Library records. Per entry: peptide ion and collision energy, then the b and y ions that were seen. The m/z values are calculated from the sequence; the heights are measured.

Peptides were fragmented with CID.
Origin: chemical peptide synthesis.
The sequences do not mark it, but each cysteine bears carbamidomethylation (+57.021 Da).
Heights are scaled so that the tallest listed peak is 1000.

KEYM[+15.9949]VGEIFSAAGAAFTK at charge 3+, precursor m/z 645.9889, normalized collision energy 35
MZ:211.108, abundance:10, assignment:b3^2+
MZ:248.160, abundance:40, assignment:y2
MZ:333.184, abundance:10, assignment:y7^2+
MZ:368.703, abundance:20, assignment:y8^2+
MZ:395.229, abundance:240, assignment:y3
MZ:412.219, abundance:60, assignment:y9^2+
MZ:421.208, abundance:20, assignment:b3
MZ:427.192, abundance:40, assignment:b7^2+
MZ:466.266, abundance:200, assignment:y4
MZ:483.734, abundance:80, assignment:b8^2+
MZ:485.753, abundance:110, assignment:y10^2+
MZ:537.303, abundance:150, assignment:y5
MZ:542.295, abundance:20, assignment:y11^2+
MZ:557.268, abundance:200, assignment:b9^2+
MZ:568.244, abundance:60, assignment:b4
MZ:594.325, abundance:990, assignment:y6
MZ:600.784, abundance:250, assignment:b10^2+
MZ:606.817, abundance:30, assignment:y12^2+
MZ:635.327, abundance:70, assignment:y13^2+
MZ:636.302, abundance:480, assignment:b11^2+
MZ:665.362, abundance:520, assignment:y7
MZ:667.312, abundance:90, assignment:b5
MZ:671.821, abundance:1000, assignment:b12^2+
MZ:684.862, abundance:30, assignment:y14^2+
MZ:700.332, abundance:290, assignment:b13^2+
MZ:724.333, abundance:20, assignment:b6
MZ:735.850, abundance:160, assignment:b14^2+
MZ:736.399, abundance:390, assignment:y8
MZ:758.379, abundance:20, assignment:y15^2+
MZ:771.369, abundance:490, assignment:b15^2+
MZ:823.431, abundance:220, assignment:y9
MZ:839.911, abundance:50, assignment:y16^2+
MZ:844.903, abundance:220, assignment:b16^2+
MZ:853.376, abundance:140, assignment:b7
MZ:895.427, abundance:310, assignment:b17^2+
MZ:904.432, abundance:20, assignment:y17^2+
MZ:966.460, abundance:130, assignment:b8
MZ:970.499, abundance:80, assignment:y10
MZ:1083.583, abundance:10, assignment:y11
MZ:1113.529, abundance:30, assignment:b9

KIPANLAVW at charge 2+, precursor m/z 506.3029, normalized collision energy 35
MZ:205.097, abundance:450, assignment:y1
MZ:242.186, abundance:140, assignment:b2
MZ:304.166, abundance:140, assignment:y2
MZ:354.724, abundance:40, assignment:b7^2+
MZ:375.203, abundance:30, assignment:y3
MZ:404.258, abundance:150, assignment:b8^2+
MZ:410.276, abundance:20, assignment:b4
MZ:488.287, abundance:70, assignment:y4
MZ:524.319, abundance:20, assignment:b5
MZ:602.330, abundance:10, assignment:y5
MZ:637.403, abundance:60, assignment:b6
MZ:708.440, abundance:200, assignment:b7
MZ:770.420, abundance:350, assignment:y7
MZ:807.509, abundance:1000, assignment:b8

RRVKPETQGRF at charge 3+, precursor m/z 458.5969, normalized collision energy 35
MZ:270.690, abundance:375, assignment:b4^2+
MZ:379.209, abundance:250, assignment:y3
MZ:383.738, abundance:1000, assignment:b6^2+
MZ:417.709, abundance:375, assignment:y7^2+
MZ:434.262, abundance:250, assignment:b7^2+
MZ:498.291, abundance:250, assignment:b8^2+
MZ:507.267, abundance:250, assignment:y4
MZ:526.802, abundance:250, assignment:b9^2+
MZ:608.315, abundance:750, assignment:y5
MZ:609.341, abundance:250, assignment:y10^2+
MZ:834.410, abundance:250, assignment:y7

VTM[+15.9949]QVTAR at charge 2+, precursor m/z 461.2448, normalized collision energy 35
MZ:175.119, abundance:90, assignment:y1
MZ:201.123, abundance:179, assignment:b2
MZ:246.156, abundance:119, assignment:y2
MZ:347.204, abundance:448, assignment:y3
MZ:348.159, abundance:104, assignment:b3
MZ:361.187, abundance:1000, assignment:y6^2+
MZ:411.711, abundance:851, assignment:y7^2+
MZ:446.272, abundance:388, assignment:y4
MZ:476.217, abundance:60, assignment:b4
MZ:574.331, abundance:403, assignment:y5
MZ:575.286, abundance:269, assignment:b5
MZ:676.333, abundance:60, assignment:b6
MZ:721.366, abundance:537, assignment:y6
MZ:747.371, abundance:45, assignment:b7
MZ:822.414, abundance:45, assignment:y7

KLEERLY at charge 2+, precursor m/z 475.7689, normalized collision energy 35
MZ:182.081, abundance:40, assignment:y1
MZ:242.186, abundance:80, assignment:b2
MZ:295.165, abundance:20, assignment:y2
MZ:328.690, abundance:50, assignment:b5^2+
MZ:371.229, abundance:150, assignment:b3
MZ:385.232, abundance:160, assignment:b6^2+
MZ:411.721, abundance:30, assignment:y6^2+
MZ:451.266, abundance:90, assignment:y3
MZ:500.271, abundance:20, assignment:b4
MZ:580.309, abundance:230, assignment:y4
MZ:656.373, abundance:30, assignment:b5
MZ:709.352, abundance:930, assignment:y5
MZ:769.457, abundance:20, assignment:b6
MZ:822.436, abundance:1000, assignment:y6

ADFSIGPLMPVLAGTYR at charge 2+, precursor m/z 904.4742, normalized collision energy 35
MZ:421.172, abundance:30, assignment:b4
MZ:496.251, abundance:80, assignment:y4
MZ:534.256, abundance:80, assignment:b5
MZ:567.289, abundance:70, assignment:y5
MZ:591.277, abundance:80, assignment:b6
MZ:609.339, abundance:20, assignment:y11^2+
MZ:637.850, abundance:50, assignment:y12^2+
MZ:680.373, abundance:70, assignment:y6
MZ:694.392, abundance:70, assignment:y13^2+
MZ:737.908, abundance:40, assignment:y14^2+
MZ:801.414, abundance:60, assignment:b8
MZ:811.442, abundance:50, assignment:y15^2+
MZ:876.494, abundance:800, assignment:y8
MZ:932.455, abundance:210, assignment:b9
MZ:1007.534, abundance:180, assignment:y9
MZ:1120.618, abundance:20, assignment:y10
MZ:1128.576, abundance:40, assignment:b11
MZ:1217.671, abundance:700, assignment:y11
MZ:1241.660, abundance:40, assignment:b12
MZ:1274.693, abundance:1000, assignment:y12
MZ:1312.697, abundance:60, assignment:b13
MZ:1387.777, abundance:60, assignment:y13
MZ:1470.766, abundance:10, assignment:b15
MZ:1633.829, abundance:10, assignment:b16

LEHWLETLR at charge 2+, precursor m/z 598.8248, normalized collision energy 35
MZ:243.134, abundance:10, assignment:b2
MZ:380.193, abundance:120, assignment:b3
MZ:389.251, abundance:60, assignment:y3
MZ:477.761, abundance:1000, assignment:y7^2+
MZ:518.293, abundance:110, assignment:y4
MZ:542.283, abundance:50, assignment:y8^2+
MZ:566.272, abundance:80, assignment:b4
MZ:631.377, abundance:250, assignment:y5
MZ:679.356, abundance:50, assignment:b5
MZ:808.399, abundance:40, assignment:b6
MZ:817.457, abundance:380, assignment:y6
MZ:954.516, abundance:70, assignment:y7

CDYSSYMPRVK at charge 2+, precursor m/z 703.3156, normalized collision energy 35
MZ:246.181, abundance:10, assignment:y2
MZ:276.065, abundance:170, assignment:b2
MZ:402.282, abundance:50, assignment:y3
MZ:439.128, abundance:280, assignment:b3
MZ:440.739, abundance:40, assignment:y7^2+
MZ:484.255, abundance:30, assignment:y8^2+
MZ:499.335, abundance:1000, assignment:y4
MZ:526.160, abundance:70, assignment:b4
MZ:565.787, abundance:740, assignment:y9^2+
MZ:580.729, abundance:40, assignment:b9^2+
MZ:613.192, abundance:70, assignment:b5
MZ:623.300, abundance:50, assignment:y10^2+
MZ:630.376, abundance:550, assignment:y5
MZ:776.256, abundance:90, assignment:b6
MZ:793.439, abundance:350, assignment:y6
MZ:880.471, abundance:460, assignment:y7
MZ:907.296, abundance:120, assignment:b7
MZ:967.503, abundance:530, assignment:y8
MZ:1130.566, abundance:190, assignment:y9
MZ:1160.450, abundance:40, assignment:b9
MZ:1245.593, abundance:20, assignment:y10
MZ:1259.518, abundance:80, assignment:b10